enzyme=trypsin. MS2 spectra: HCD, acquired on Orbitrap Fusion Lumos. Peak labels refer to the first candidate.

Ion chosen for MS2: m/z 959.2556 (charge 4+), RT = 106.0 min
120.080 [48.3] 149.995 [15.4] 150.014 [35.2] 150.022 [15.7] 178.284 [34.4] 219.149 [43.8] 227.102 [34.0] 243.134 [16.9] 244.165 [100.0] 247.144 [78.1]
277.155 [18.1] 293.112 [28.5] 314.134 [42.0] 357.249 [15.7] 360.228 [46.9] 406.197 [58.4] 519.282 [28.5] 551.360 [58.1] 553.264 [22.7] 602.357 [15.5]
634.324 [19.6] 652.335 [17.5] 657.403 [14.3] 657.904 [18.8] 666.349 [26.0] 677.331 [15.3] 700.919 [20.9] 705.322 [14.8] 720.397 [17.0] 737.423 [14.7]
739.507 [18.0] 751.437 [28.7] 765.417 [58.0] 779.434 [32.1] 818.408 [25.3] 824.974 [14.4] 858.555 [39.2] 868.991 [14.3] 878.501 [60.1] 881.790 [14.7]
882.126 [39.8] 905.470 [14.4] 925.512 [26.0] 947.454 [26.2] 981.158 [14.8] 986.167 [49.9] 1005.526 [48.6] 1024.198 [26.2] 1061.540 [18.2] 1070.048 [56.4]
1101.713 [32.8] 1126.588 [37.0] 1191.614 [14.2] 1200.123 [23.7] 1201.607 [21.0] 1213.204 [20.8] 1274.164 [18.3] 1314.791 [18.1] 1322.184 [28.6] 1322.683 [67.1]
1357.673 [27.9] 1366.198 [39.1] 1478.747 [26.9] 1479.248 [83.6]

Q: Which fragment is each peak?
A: imm. F = 120.080 | a(2) = 219.149 | PE internal = 227.102 | EL internal = 243.134 | y(2) = 244.165 | b(2) = 247.144 | LY internal = 277.155 | YE internal = 293.112 | PES internal = 314.134 | y(3) = 357.249 | b(3) = 360.228 | LYE internal = 406.197 | LYEL internal = 519.282 | y(10)²⁺ = 551.360 | FLYE internal = 553.264 | b(5)-H2O = 634.324 | b(5) = 652.335 | y(12)²⁺ = 657.403 | y(12)²⁺+i = 657.904 | y(13)²⁺ = 700.919 | PESPFF internal = 705.322 | a(6) = 737.423 | y(7) = 739.507 | y(14)²⁺ = 751.437 | b(6) = 765.417 | y(15)²⁺ = 824.974 | b(7) = 878.501 | y(23)³⁺ = 881.790 | y(23)³⁺+i = 882.126 | y(17)²⁺ = 925.512 | y(26)³⁺ = 986.167 | y(18)²⁺ = 1005.526 | y(19)²⁺ = 1070.048 | y(10) = 1101.713 | y(20)²⁺ = 1126.588 | y(21)²⁺ = 1200.123 | y(23)²⁺ = 1322.184 | y(23)²⁺+i = 1322.683 | y(26)²⁺ = 1478.747 | y(26)²⁺+i = 1479.248

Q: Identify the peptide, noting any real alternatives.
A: VFLYELLPESPFFLEC(+57.02)NSFTSPDPHKGLVLLPK (high)

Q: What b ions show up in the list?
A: b2, b3, b5, b6 and b7.

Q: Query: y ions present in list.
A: y2, y3, y7, y10, y12, y13, y14, y15, y17, y18, y19, y20, y21, y23 and y26.

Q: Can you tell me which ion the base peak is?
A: m/z 244.165 is due to y(2), that is, the last 2 residues (PK), charge 1+.